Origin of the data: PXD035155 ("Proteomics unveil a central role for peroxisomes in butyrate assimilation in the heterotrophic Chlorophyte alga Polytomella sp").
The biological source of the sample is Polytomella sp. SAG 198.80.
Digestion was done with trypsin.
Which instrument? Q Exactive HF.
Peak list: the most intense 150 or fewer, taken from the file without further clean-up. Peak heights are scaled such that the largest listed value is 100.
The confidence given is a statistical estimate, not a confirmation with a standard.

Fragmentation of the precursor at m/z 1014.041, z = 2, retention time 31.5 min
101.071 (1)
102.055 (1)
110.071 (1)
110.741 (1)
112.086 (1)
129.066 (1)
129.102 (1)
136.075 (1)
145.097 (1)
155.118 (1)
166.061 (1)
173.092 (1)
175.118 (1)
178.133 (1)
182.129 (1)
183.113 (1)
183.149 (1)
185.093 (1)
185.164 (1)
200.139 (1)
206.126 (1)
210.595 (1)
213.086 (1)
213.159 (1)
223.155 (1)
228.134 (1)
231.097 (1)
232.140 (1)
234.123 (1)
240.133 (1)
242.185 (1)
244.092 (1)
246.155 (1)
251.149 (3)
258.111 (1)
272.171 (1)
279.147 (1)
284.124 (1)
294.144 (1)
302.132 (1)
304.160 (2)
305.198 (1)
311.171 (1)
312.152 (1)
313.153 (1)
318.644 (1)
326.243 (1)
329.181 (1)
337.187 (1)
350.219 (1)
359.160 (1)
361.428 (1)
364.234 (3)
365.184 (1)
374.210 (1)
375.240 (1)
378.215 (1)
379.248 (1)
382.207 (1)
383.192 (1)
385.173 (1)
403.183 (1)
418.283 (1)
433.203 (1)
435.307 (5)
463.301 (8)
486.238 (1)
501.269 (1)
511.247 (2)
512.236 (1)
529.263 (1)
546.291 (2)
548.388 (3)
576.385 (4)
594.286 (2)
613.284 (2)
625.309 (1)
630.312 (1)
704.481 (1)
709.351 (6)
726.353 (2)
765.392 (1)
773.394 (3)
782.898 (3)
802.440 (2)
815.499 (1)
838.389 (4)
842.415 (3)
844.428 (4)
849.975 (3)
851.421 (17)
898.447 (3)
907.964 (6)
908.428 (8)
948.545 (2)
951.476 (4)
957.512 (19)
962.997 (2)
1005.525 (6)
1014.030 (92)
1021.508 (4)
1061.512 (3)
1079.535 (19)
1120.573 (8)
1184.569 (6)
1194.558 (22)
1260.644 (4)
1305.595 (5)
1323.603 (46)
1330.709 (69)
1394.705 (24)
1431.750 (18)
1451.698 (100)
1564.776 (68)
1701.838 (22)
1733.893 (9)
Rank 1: IVLHLKEDQLEYLEER (0.99)
Mods: none; Source protein: Histidine kinase/HSP90-like ATPase domain-containing protein (PPAR00522_LOCUS4329, A0A7S0YC02); Protein positions: 174-189
Labelled peaks:
101.071 immonium Q
102.055 immonium E
110.071 immonium H
112.086 immonium R-NH3
136.075 immonium Y
175.118 y(1)
185.164 a(2)
213.159 b(2)
223.155 LH-CO internal
242.185 LK internal
244.092 DQ internal
251.149 LH internal
304.160 y(2)
326.243 b(3)
350.219 VLH internal
364.234 LHL internal
433.203 y(3)
435.307 a(4)
463.301 b(4)
529.263 y(4)-NH3
546.291 y(4)
548.388 a(5)
576.385 b(5)
704.481 b(6)
709.351 y(5)
726.353 y(11)²⁺
782.898 y(12)²⁺
838.389 y(6)
842.415 y(13)-H2O²⁺
851.421 y(13)²⁺
907.964 y(14)²⁺
948.545 b(8)
951.476 y(7)
1005.525 prec-NH3²⁺
1079.535 y(8)
1194.558 y(9)
1305.595 y(10)-H2O
1323.603 y(10)
1451.698 y(11)
1564.776 y(12)
1701.838 y(13)